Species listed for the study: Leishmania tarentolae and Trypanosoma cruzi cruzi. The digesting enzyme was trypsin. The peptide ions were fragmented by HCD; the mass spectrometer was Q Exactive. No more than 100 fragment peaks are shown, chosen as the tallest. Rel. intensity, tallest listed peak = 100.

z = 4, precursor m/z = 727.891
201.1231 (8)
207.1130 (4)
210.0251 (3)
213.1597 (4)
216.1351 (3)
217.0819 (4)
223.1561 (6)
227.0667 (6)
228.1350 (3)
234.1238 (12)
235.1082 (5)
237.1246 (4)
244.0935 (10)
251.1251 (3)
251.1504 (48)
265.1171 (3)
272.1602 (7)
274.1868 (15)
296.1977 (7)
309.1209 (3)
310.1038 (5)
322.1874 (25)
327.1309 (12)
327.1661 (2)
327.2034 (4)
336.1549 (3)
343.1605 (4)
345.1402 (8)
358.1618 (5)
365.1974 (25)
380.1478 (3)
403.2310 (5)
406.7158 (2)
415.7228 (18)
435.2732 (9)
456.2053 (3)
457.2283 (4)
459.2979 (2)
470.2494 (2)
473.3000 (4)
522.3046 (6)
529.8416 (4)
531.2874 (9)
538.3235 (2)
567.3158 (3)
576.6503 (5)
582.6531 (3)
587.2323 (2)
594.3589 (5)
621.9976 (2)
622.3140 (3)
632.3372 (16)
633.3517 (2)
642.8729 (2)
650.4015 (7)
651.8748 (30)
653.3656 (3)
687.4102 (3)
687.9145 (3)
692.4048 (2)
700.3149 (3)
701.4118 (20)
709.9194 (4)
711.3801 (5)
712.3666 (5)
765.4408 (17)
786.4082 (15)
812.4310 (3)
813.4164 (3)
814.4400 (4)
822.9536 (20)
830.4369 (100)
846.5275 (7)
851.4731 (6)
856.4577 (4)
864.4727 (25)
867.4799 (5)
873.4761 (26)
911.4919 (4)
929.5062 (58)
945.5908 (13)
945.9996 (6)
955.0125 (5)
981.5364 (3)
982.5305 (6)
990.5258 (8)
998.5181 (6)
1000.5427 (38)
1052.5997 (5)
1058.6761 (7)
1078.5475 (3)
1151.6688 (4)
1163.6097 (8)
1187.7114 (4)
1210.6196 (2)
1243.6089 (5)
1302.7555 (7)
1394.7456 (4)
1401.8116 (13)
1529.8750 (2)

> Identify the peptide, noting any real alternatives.
LHALSKPVVLEDVQDTYAVTPTQEVR (firm, 99%)

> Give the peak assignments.
201.1231,LS internal
207.1130,YA-CO internal
213.1597,VL internal
216.1351,SK internal
217.0819,DT internal
223.1561,a2
228.1350,VQ internal
235.1082,YA internal
237.1246,TY-CO internal
244.0935,QD internal
251.1504,b2
265.1171,TY internal
272.1602,ALS internal
274.1868,y2
296.1977,PVV internal
322.1874,b3
327.1309,QDT-H2O internal
327.1661,PTQ internal
336.1549,TYA internal
343.1605,DVQ internal
345.1402,QDT internal
358.1618,LED internal
365.1974,y6^2
380.1478,DTY internal
403.2310,y3
406.7158,y7-H2O^2
415.7228,y7^2
435.2732,b4
457.2283,VLED internal
473.3000,b9^2
522.3046,b5
529.8416,b10^2
531.2874,y4
538.3235,PVVLE internal
582.6531,b16^3
594.3589,b11^2
632.3372,y5
642.8729,b12-H2O^2
650.4015,b6
651.8748,b12^2
692.4048,b13-H2O^2
701.4118,b13^2
711.3801,y6-H2O
712.3666,y6-NH3
765.4408,b14^2
812.4310,y7-H2O
813.4164,y7-NH3
814.4400,b15-NH3^2
822.9536,b15^2
830.4369,y7
846.5275,b8
864.4727,b16-H2O^2
873.4761,b16^2
911.4919,y8-H2O
929.5062,y8
945.5908,b9
945.9996,b17-H2O^2
955.0125,b17^2
982.5305,y9-H2O
990.5258,b18^2
1000.5427,y9
1058.6761,b10
1163.6097,y10
1187.7114,b11
1302.7555,b12
1401.8116,b13
1529.8750,b14

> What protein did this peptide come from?
tRNA/rRNA methyltransferase SpoU type domain-containing protein (LtaPh_2418100, A0A640KIY7, Leishmania tarentolae), residues 102 to 127.

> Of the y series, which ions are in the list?
y2, y3, y4, y5, y6, y7, y8, y9 and y10.

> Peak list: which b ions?
b2, b3, b4, b5, b6, b8, b9, b10, b11, b12, b13, b14, b15, b16, b17 and b18.

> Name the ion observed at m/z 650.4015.
m/z 650.4015: b6, the first 6 residues (LHALSK), charge 1+.